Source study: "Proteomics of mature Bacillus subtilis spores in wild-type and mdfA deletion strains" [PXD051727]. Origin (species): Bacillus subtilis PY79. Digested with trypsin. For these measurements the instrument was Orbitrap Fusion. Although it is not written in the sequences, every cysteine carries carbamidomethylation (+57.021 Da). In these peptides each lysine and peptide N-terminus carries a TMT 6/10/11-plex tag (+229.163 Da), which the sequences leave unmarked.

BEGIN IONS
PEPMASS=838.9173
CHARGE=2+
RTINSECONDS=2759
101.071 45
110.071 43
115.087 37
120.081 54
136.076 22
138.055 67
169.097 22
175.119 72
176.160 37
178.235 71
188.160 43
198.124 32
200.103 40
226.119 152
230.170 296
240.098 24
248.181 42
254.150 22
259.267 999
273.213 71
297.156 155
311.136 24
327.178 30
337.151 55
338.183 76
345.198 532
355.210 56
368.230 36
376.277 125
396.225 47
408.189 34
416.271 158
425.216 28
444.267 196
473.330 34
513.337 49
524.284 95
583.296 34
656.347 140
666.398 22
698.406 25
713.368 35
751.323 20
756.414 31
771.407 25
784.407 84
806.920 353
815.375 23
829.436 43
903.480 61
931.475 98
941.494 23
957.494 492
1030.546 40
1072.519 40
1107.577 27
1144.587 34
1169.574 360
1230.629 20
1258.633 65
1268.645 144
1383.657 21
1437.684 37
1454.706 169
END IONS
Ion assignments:
y1 175.119
b1 345.198
b2 444.267
b4 656.347
b5 713.368
b6 784.407
b7 931.475
b8 1030.546
b10 1144.587
b11 1258.633
y3-CH4SO 355.210
y6-CH4SO 583.296
y8-CH4SO 829.436
y10-CH4SO 957.494
y11-CH4SO 1072.519
y12-CH4SO 1169.574
y13-CH4SO 1268.645
a2 416.271
a6 756.414
a7 903.480
a11 1230.629
prec-CH4SO 2+ 806.920
imm(F) 120.081
whole tag 230.170
Interpretation: DVPDGAFVGGNPM[+15.9949]R
P(correct): 99%
Other candidates: none
Formula: C69[13C]4H114N19[15N]O23S; Precursor mass error: +0.6 ppm; Share of listed intensity explained: 54%; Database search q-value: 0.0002; Measured neutral mass: 1675.820 Da; Residues the ladder does not order: P3-D4, P12-M13